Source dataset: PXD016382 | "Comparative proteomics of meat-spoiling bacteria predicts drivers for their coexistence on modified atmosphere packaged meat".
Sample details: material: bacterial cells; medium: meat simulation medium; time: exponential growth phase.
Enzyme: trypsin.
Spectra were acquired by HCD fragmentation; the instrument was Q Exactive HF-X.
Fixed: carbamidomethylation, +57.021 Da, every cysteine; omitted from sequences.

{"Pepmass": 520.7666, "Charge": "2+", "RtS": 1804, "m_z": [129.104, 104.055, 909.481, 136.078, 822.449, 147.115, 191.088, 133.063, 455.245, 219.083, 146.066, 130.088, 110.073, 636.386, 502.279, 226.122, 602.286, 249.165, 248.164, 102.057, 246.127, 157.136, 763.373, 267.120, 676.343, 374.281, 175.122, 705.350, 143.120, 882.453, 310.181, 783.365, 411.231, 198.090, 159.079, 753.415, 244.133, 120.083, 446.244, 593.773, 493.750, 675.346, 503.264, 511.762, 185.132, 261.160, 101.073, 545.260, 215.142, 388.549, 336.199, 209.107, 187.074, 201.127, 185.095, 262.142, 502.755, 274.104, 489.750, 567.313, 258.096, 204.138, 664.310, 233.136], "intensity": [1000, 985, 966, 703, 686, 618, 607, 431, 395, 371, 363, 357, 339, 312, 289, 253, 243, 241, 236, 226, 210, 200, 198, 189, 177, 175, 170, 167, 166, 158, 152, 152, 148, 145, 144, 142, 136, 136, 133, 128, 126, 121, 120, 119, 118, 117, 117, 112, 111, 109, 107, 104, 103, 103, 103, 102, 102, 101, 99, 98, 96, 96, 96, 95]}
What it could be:
1) MSGEFDKVK, probability 95%
Chemical formula: C45H73N11O15S
Calculated mass: 1039.5008 Da
Precursor error: +17.1 ppm
Share of listed intensity explained: 48%
Cleavages seen: 5 of 8
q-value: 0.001
Organism: Brochothrix thermosphacta
Neutral mass: 1039.519 Da
Order not fixed by the main ion series: G3-E4, F5-D6, K7-V8
Matched peaks:
immonium E 102.057
immonium M 104.055
immonium F 120.083
y1-H2O 129.104
y1-NH3 130.088
y1 147.115
a2 191.088
b2 219.083
b3-H2O 258.096
y5-NH3^2 310.181
y3 374.281
y8-H2O^2 446.244
y8^2 455.245
prec-H2O^2 511.762
y5 636.386
y7 822.449
y8 909.481